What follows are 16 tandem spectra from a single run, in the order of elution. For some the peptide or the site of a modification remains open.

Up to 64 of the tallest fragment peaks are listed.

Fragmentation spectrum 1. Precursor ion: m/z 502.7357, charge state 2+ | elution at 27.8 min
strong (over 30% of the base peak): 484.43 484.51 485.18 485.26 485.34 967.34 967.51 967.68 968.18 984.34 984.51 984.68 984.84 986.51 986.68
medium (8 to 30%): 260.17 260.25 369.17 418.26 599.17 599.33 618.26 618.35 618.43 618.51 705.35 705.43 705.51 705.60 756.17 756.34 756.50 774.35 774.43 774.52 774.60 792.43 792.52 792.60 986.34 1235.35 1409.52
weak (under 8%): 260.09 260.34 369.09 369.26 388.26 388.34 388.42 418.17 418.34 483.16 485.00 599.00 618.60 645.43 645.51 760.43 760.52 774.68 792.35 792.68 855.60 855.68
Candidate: DPSSSLNER
Confidence: 0.75
Alternatives: none found
Neutral mass: 1003.457 Da
Marked peaks: y3 at 418.26 | y5 at 618.43 | y6 at 705.43 | y7 at 792.52 | y7-H2O at 774.52 | b4-H2O at 369.17

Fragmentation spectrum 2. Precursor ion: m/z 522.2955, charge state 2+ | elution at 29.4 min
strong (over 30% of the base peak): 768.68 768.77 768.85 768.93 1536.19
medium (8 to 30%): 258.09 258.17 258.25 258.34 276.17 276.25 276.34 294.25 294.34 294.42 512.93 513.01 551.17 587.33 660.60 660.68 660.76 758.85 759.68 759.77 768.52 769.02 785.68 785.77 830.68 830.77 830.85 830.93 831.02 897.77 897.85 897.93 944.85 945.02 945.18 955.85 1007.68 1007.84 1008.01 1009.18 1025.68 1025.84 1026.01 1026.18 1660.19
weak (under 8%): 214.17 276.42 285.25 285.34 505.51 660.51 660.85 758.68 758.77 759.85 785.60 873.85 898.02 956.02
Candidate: VNAVLRDEK
Confidence: 0.85
Alternatives: none found
Elemental formula: C44H78N14O15; Intensity explained: 21%; Source protein: L-lactate dehydrogenase (ldh, P62054); Neutral mass: 1042.576 Da; Specificity: one end was not made by the enzyme
Marked peaks: y2 at 276.25 | y5 at 660.68 | y6 at 759.77 | y7 at 830.85 | y8 at 944.85 | b2 at 214.17 | b3 at 285.25 | b7 at 768.77 | b8 at 897.85 | y2-H2O at 258.34

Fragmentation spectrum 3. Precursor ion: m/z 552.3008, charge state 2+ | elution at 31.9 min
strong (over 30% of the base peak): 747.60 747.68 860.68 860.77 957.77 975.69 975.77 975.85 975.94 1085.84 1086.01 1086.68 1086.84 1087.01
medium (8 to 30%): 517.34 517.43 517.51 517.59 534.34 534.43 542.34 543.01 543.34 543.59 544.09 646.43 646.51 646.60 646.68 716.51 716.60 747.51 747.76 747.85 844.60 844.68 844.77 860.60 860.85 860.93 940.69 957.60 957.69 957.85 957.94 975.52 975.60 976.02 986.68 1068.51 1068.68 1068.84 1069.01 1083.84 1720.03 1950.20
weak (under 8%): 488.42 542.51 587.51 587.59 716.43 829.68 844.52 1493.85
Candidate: KDLTEEQIK
Confidence: 0.90
Alternatives: none found
Elemental formula: C47H82N12O18; Intensity explained: 21%; Source protein: Small ribosomal subunit protein uS13 (rpsM, Q6MSP7); Neutral mass: 1102.587 Da; Specificity: one end was not made by the enzyme
Marked peaks: y4 at 517.43 | y5 at 646.51 | y6 at 747.60 | y7 at 860.77 | y8 at 975.77 | y8(2+) at 488.42 | b5 at 587.51 | b6 at 716.51 | b7 at 844.60 | b8 at 957.77 | b8-NH3 at 940.69 | p-H2O(2+) at 543.59

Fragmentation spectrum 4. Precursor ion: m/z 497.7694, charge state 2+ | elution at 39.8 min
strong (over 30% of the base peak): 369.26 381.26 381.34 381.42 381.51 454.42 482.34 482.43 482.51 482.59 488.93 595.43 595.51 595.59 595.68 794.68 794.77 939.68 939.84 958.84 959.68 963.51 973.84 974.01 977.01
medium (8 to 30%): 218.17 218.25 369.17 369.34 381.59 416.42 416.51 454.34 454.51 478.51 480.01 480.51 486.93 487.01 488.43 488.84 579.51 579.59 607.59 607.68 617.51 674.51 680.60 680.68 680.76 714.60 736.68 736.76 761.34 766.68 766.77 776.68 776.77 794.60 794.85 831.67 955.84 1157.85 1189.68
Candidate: ISNTYLQR
Confidence: 0.60
Alternatives: none found
Neutral mass: 993.524 Da
Marked peaks: y5 at 680.60 | y6 at 794.68 | y3 or b4 at 416.42 | y4 or b5 at 579.51 | p-H2O(2+) at 488.93

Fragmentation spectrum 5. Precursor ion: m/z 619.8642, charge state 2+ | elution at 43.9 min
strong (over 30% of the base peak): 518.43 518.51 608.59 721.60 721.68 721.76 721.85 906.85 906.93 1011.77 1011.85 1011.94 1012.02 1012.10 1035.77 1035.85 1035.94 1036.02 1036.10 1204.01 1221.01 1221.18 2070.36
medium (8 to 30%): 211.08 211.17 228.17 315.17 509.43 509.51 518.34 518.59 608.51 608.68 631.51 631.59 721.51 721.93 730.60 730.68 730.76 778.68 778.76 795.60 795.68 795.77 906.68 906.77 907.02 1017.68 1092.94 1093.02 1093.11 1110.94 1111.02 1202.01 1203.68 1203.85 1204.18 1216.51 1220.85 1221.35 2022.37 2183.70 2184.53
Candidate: ARPAIVLGQEGK
Confidence: 0.90
Alternatives: none found
Elemental formula: C54H95N17O16; Intensity explained: 24%; Source protein: Small ribosomal subunit protein uS3 (rpsC, Q6MSN1); Neutral mass: 1237.714 Da; Specificity: one end was not made by the enzyme
Marked peaks: y5 at 518.43 | y6 at 631.59 | y7 at 730.68 | y10 at 1011.85 | b2 at 228.17 | b5 at 509.43 | b6 at 608.59 | b7 at 721.68 | b8 at 778.76 | b9 at 906.85 | b10 at 1035.94 | b11 at 1093.02 | b10-H2O at 1017.68

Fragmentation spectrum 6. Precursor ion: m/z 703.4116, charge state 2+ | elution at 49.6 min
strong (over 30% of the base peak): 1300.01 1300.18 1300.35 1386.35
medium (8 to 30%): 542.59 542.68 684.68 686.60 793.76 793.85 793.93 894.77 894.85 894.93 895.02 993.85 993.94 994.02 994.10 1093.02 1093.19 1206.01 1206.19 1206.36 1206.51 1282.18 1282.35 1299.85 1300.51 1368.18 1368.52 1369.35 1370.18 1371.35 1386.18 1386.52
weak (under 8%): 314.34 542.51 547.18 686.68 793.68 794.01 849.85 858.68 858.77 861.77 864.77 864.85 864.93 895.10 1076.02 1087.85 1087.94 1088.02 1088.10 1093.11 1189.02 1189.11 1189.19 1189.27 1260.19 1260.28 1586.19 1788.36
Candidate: TVIVVTHNPNIAK
Confidence: 0.75
Alternatives: none found
Neutral mass: 1404.809 Da
Marked peaks: y5 at 542.59 | y7 at 793.85 | y8 at 894.93 | y9 at 994.02 | y10 at 1093.02 | y10(2+) at 547.18 | y11 at 1206.19 | b8 at 864.85 | b12 at 1260.19

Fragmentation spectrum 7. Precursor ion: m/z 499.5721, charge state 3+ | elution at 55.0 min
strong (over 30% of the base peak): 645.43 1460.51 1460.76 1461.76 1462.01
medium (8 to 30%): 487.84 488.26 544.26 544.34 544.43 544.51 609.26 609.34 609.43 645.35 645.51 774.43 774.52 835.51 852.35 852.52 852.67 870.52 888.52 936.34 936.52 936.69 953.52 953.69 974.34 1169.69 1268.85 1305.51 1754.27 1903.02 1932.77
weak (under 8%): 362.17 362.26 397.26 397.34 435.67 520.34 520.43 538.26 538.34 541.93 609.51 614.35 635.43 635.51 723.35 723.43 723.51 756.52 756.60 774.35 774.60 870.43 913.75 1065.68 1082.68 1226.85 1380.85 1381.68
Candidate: DHVSVANETFSYK
Confidence: 0.99
Alternatives: none found
Elemental formula: C66H97N17O23; Intensity explained: 30%; Source protein: FMN-dependent NADH:quinone oxidoreductase (azoR, Q6MUK2); Neutral mass: 1495.694 Da; Specificity: one end was not made by the enzyme
Marked peaks: y3 at 397.26 | y4 at 544.34 | y5 at 645.43 | y6 at 774.52 | y7 at 888.52 | b5 at 538.34 | b6 at 609.34 | b7 at 723.43 | b7(2+) at 362.17 | b8 at 852.52 | b9 at 953.52 | y6-H2O at 756.52 | y7-H2O at 870.52 | b5-H2O at 520.43 | b8-NH3 at 835.51 | b9-NH3 at 936.52 | b10-H2O at 1082.68 | b10-H2O(2+) at 541.93 | b11-H2O at 1169.69

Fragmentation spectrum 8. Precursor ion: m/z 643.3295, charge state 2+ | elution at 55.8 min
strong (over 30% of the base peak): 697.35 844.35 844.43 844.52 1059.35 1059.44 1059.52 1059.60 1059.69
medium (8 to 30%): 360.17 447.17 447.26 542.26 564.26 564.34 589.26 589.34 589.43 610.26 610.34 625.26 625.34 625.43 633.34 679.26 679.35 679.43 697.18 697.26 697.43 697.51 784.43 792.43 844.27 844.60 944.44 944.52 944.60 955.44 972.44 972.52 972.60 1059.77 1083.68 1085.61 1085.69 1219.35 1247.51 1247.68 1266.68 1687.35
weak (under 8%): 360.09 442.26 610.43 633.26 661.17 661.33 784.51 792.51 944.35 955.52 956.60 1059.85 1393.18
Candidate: IISGAFSYSGQR
Confidence: 0.99
Alternatives: none found
Elemental formula: C57H88N16O18; Intensity explained: 25%; Source protein: NADP-dependent glyceraldehyde-3-phosphate dehydrogenase (gapN, A0AAE2EJ73); Neutral mass: 1284.644 Da; Specificity: one end was not made by the enzyme
Marked peaks: y3 at 360.17 | y4 at 447.26 | y5 at 610.34 | y6 at 697.35 | y7 at 844.43 | y9 at 972.52 | y10 at 1059.52 | b5 at 442.26 | b6 at 589.34 | y6-H2O at 679.35 | y9-NH3 or a10 at 955.44

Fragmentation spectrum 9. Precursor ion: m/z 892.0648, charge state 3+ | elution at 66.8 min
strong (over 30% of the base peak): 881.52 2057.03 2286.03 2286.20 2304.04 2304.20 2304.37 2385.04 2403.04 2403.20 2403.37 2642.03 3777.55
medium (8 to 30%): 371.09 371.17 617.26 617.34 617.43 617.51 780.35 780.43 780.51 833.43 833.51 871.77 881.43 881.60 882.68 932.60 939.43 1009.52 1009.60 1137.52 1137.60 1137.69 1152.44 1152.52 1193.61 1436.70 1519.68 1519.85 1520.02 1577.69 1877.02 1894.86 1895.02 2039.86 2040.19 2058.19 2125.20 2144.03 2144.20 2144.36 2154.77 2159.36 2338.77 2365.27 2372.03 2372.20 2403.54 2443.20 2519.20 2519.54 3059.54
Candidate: (cam)-VDVC(cam)SNC(cam)HPFYTGAQTYTNVAGR
Confidence: 0.70
Alternatives: none found
Neutral mass: 2673.173 Da
Marked peaks: y6 at 617.43 | y7 at 780.43 | y8 at 881.52 | y9 at 1009.52 | y11 at 1137.60 | y18 at 2057.03 | y19 at 2144.20 | y20 at 2304.20 | y20(2+) at 1152.52 | y21 at 2403.20 | b3 at 371.17 | b11 at 1436.70 | b14(2+) at 833.51 | b16 at 1894.86 | b20 at 2372.03 | b21 at 2443.20 | b12-H2O at 1519.85 | b13-NH3 at 1577.69 | b16-H2O at 1877.02 | b17-H2O or y18-NH3 at 2039.86 | y18 M+1 at 2058.19

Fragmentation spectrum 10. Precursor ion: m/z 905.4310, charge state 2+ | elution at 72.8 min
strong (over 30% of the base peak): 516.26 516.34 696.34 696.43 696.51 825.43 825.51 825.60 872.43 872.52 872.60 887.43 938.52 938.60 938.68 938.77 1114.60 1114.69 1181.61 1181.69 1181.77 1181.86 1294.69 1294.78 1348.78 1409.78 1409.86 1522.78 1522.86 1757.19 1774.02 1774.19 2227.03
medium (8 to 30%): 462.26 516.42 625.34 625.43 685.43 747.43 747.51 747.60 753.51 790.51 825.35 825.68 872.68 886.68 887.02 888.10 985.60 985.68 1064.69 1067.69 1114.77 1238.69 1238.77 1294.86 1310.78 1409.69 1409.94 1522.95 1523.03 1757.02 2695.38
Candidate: (cam)-TELDINEIEAYNSNK
Confidence: 0.60
Alternatives: TE(cam)LDINEIEAYNSNK (0.05)
Neutral mass: 1808.847 Da
Marked peaks, taking the likeliest candidate: y4 at 462.26 | y5 at 625.34 | y6 at 696.43 | y7 at 825.51 | y8 at 938.68 | y9 at 1067.69 | y10 at 1181.69 | y11 at 1294.78 | y12 at 1409.86 | y13 at 1522.78 | b4 at 516.34 | b7 at 872.52 | b8 at 985.60 | b9 at 1114.60 | b11 at 1348.78

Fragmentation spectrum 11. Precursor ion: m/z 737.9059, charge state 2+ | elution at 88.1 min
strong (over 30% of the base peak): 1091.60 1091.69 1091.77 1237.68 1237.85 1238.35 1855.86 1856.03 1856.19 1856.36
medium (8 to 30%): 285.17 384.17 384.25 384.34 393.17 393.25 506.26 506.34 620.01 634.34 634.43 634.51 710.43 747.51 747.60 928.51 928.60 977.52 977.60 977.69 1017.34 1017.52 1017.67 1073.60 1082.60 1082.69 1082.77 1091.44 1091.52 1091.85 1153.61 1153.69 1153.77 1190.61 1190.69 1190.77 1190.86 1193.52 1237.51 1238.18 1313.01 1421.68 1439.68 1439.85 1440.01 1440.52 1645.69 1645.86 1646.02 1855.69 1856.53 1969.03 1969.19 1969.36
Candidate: (cam)-INVNTELQLAFR
Confidence: 0.35
Alternatives: none found
Neutral mass: 1473.797 Da
Marked peaks: y3 at 393.25 | y4 at 506.34 | y5 at 634.43 | y6 at 747.51 | y8 at 977.60 | y9 at 1091.69 | y10 at 1190.69 | b2 at 285.17 | b3 at 384.25 | b9 at 1082.69 | b10 at 1153.69 | y9-H2O at 1073.60 | b6-H2O at 710.43

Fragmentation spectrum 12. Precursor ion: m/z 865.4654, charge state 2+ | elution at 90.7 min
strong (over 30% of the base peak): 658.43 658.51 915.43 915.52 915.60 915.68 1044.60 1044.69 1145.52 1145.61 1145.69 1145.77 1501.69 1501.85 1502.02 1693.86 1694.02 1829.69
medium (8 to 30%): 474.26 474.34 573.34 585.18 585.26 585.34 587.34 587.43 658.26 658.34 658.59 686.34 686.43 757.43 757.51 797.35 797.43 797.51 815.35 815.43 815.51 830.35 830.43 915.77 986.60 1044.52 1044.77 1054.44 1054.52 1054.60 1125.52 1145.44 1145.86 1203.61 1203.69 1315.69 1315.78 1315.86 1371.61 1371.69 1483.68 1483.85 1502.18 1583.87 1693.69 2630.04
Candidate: DIGEGLTEGTVAEVLVK
Confidence: 0.99
Alternatives: none found
Elemental formula: C75H128N18O28; Intensity explained: 30%; Source protein: Dihydrolipoyl dehydrogenase (lpdA, A0AAE2EIN0); Neutral mass: 1728.916 Da; Specificity: one end was not made by the enzyme
Marked peaks: y5 at 587.34 | y6 at 658.43 | y7 at 757.51 | y9 at 915.60 | y10 at 1044.60 | y11 at 1145.69 | y11(2+) at 573.34 | y13 at 1315.78 | y15 at 1501.85 | b6 at 585.18 | b7 at 686.34 | b8 at 815.43 | b14 at 1371.61 | b16 at 1583.87 | y15-H2O at 1483.85 | b8-H2O at 797.51 | b11-H2O at 1054.52 | b12-H2O at 1125.52

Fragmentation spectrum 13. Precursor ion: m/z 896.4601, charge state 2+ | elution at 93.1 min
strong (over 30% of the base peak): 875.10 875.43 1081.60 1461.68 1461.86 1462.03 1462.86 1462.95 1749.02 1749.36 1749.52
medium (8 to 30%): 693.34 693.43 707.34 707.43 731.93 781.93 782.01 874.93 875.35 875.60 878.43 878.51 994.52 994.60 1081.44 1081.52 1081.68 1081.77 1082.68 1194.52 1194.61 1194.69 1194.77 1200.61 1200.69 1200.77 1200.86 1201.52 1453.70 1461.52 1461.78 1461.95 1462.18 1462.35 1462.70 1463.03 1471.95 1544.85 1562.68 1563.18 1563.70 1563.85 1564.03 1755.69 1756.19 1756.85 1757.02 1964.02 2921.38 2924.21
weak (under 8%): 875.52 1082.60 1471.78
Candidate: NN(deam)TPGLLSSSIC(cam)LISSK
Confidence: 0.40
Alternatives: N(deam)NTPGLLSSSIC(cam)LISSK (0.25)
Neutral mass: 1790.906 Da
Marked peaks, taking the likeliest candidate: y6 at 707.34 | y9 at 994.52 | y10 at 1081.60 | y11 at 1194.61 | y14 at 1461.86 | y15 at 1562.68 | y15(2+) at 782.01 | b14 at 1471.95 | y15-H2O at 1544.85 | b7-H2O at 693.34 | b14-H2O at 1453.70

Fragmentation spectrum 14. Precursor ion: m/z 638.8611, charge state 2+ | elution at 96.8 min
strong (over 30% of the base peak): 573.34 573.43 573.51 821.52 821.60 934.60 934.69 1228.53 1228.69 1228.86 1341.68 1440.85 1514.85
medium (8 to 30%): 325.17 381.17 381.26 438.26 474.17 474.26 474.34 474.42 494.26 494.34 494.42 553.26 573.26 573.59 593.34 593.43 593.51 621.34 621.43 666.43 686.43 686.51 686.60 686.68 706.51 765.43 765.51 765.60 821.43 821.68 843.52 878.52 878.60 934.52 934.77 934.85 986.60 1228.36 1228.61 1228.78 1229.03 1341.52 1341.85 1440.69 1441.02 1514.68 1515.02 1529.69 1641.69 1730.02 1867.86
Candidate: EGGVLDLVLYAK
Confidence: 0.90
Alternatives: none found
Elemental formula: C59H97N13O18; Intensity explained: 14%; Source protein: DNA-directed RNA polymerase subunit alpha (rpoA, Q6MSP9); Neutral mass: 1275.708 Da; Specificity: one end was not made by the enzyme
Marked peaks: y3 at 381.26 | y4 at 494.34 | y5 at 593.43 | y6 at 706.51 | y7 at 821.52 | y8 at 934.60 | b4-H2O at 325.17 | b5-H2O at 438.26 | b6-H2O at 553.26 | b7-H2O at 666.43 | b8-H2O at 765.51 | b9-H2O at 878.52

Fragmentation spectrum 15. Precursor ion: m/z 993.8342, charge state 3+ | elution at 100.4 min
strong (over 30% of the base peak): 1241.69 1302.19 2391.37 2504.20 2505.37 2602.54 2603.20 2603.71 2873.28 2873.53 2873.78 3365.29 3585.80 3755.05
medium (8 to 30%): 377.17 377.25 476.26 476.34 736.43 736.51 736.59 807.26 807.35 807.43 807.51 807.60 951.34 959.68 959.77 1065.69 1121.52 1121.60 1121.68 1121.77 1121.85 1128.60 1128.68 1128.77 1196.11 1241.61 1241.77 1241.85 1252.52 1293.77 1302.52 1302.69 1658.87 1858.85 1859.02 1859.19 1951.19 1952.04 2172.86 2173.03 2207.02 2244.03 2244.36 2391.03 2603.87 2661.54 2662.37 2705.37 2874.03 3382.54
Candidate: (cam)-NFVYIHSPIITSNDAEGAGEAFLVTTR
Confidence: 0.25
Alternatives: NFVYIH(cam)SPIITSNDAEGAGEAFLVTTR (0.10)
Neutral mass: 2978.481 Da
Marked peaks, taking the likeliest candidate: y3 at 377.25 | y4 at 476.26 | y6 at 736.51 | y7 at 807.51 | y11 at 1121.60 | y25 at 2661.54 | b9 at 1128.68 | b10 at 1241.69 | b14 at 1658.87 | b16 at 1859.02 | b20 at 2173.03 | b21 at 2244.03 | b22 at 2391.37 | b22(2+) at 1196.11 | b23 at 2504.20 | b23(2+) at 1252.52 | b24 at 2603.20 | b24(2+) at 1302.19 | b23 M+1 at 2505.37 | y25 M+1 at 2662.37

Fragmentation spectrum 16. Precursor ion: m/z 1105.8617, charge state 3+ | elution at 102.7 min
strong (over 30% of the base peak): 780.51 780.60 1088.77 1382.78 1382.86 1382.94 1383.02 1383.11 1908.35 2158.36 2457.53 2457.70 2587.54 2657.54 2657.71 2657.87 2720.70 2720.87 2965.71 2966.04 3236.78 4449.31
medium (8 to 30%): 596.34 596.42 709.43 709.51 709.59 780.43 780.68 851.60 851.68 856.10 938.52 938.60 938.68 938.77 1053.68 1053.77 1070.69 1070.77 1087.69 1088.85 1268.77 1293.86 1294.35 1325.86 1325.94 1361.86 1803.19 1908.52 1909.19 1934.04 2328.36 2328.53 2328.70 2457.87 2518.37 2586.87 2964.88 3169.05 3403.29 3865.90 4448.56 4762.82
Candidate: SVC(cam)QAIAEQTQN(deam)GAFTLIGGGDSASAAINMGFK
Confidence: 0.65
Alternatives: SVC(cam)QAIAEQTQ(deam)NGAFTLIGGGDSASAAINMGFK (0.10)
Neutral mass: 3314.563 Da
Marked peaks, taking the likeliest candidate: y5 at 596.42 | y6 at 709.51 | y7 at 780.51 | y8 at 851.60 | y9 at 938.60 | y13 at 1268.77 | y14 at 1325.94 | y15 at 1382.86 | y25 at 2457.53 | y26(2+) at 1293.86 | y27 at 2657.71 | b10 at 1088.77 | b18 at 1934.04 | b28 at 2720.70 | b10-H2O at 1070.69 | b17-H2O at 1803.19 | b26-H2O at 2518.37

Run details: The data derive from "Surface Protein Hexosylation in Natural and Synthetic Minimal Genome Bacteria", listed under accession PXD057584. Organisms in this study: Mycoplasmoides genitalium G37 and Mycoplasma mycoides subsp. capri str. GM12. The study tests whether the surface protein hexosylation system, which uses hexoses cleaved from exogenous oligosaccharides, is conserved in minimal-genome mycoplasmas, including the synthetic minimal bacterium JCVI-Syn3A. Membrane-enriched proteins were digested and analysed by LC-MS/MS to find hexosylated peptides and sites. The enzyme used for digestion was trypsin. For these measurements the instrument was LTQ Orbitrap Velos Pro. Fragment m/z values are accurate only to about 0.5.